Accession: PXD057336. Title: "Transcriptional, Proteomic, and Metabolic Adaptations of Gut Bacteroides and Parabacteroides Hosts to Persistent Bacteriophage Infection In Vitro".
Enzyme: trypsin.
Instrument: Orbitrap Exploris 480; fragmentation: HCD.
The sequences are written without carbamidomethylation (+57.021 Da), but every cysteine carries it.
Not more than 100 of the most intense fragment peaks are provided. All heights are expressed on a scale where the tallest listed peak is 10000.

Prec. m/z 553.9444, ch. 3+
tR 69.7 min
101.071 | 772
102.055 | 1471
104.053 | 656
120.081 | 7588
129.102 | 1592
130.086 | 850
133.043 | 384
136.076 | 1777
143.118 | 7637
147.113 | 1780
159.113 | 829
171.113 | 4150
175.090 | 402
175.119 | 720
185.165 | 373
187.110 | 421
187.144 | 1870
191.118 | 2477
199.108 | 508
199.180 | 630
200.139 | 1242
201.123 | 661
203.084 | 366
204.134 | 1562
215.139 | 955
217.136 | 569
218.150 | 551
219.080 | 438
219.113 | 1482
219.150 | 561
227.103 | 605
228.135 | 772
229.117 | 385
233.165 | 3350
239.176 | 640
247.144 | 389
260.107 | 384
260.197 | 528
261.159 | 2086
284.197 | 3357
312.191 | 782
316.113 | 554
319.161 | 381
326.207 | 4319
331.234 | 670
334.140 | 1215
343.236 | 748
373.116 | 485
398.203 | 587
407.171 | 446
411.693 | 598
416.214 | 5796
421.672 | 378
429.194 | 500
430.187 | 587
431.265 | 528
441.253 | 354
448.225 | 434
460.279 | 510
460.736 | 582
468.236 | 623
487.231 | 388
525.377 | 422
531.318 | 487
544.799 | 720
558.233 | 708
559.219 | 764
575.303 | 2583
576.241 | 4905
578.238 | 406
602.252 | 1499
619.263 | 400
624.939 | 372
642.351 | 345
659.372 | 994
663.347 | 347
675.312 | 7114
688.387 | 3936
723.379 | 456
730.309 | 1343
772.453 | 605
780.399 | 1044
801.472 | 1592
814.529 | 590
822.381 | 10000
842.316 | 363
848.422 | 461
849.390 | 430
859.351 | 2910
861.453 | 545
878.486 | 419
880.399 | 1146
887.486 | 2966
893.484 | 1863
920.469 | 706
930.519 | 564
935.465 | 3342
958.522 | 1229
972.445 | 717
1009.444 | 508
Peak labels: 147.113: y_1 +K; 260.197: y_2 +L; 331.234: y_3 +A; 460.279: y_4 +E; 575.303: y_5 +D; 688.387: y_6 +L; 801.472: y_7 +L; 930.519: y_8 +E; 487.231: b_4; 602.252: b_5 +D; 730.309: b_6 +Q; 859.351: b_7 +E; 430.187: b_7^2+; 972.445: b_8 +L; 129.102: y_1-18; 130.086: y_1-17; 842.316: b_7-17; 421.672: b_7-17^2+; 101.071: imm. Q; 102.055: imm. E
Putative IDs:
* DNRTDQELLDEALK	99%
Calculated monoisotopic mass: 1658.8111 Da
Explained intensity: 18%
Measured neutral mass: 1658.811 Da
Stretches of unproven order: D1-T4
Probable co-eluting peptide: GIIFVCPDGK (2+, m/z 553.29): 171.113: b_2; 204.134: y_2; 284.197: b_3; 319.161: y_3; 416.214: y_4; 431.265: b_4; 576.241: y_5; 675.312: y_6; 822.381: y_7; 935.465: y_8